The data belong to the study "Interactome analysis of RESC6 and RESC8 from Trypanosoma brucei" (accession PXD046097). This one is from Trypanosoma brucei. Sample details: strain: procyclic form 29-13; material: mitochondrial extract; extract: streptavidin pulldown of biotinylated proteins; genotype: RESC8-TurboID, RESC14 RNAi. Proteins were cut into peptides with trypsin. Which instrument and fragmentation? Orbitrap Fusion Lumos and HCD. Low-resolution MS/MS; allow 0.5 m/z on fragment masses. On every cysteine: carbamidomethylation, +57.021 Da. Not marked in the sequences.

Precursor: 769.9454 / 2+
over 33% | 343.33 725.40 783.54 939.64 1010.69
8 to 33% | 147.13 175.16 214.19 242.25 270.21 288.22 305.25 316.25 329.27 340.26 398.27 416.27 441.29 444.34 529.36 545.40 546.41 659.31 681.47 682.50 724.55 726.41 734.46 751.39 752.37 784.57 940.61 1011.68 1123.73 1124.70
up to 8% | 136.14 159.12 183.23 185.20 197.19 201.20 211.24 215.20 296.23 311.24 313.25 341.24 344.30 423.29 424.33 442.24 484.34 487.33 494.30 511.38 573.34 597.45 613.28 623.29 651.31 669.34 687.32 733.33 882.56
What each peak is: 147.13: y1 or a2; 175.16: b2; 270.21: b3-H2O; 288.22: b3; 343.33: y3; 398.27: b4-H2O; 416.27: b4; 444.34: y4; 511.38: b5-H2O; 529.36: b5; 573.34: y5; 783.54: y7; 784.57: y7 iso1; 882.56: y8; 939.64: y9; 940.61: y9 iso1; 1010.69: y10; 1011.68: y10 iso1; 1123.73: y11; 1124.70: y11 iso1
Putative IDs:
- SSLQLAGVPLETPVK | 99%
Mods: none; Elemental formula: C69H119N17O22; Monoisotopic mass: 1537.8716 Da; Precursor mass error: +3.0 ppm; Bond coverage: 10 of 14; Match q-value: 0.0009; Protein's organism: Trypanosoma brucei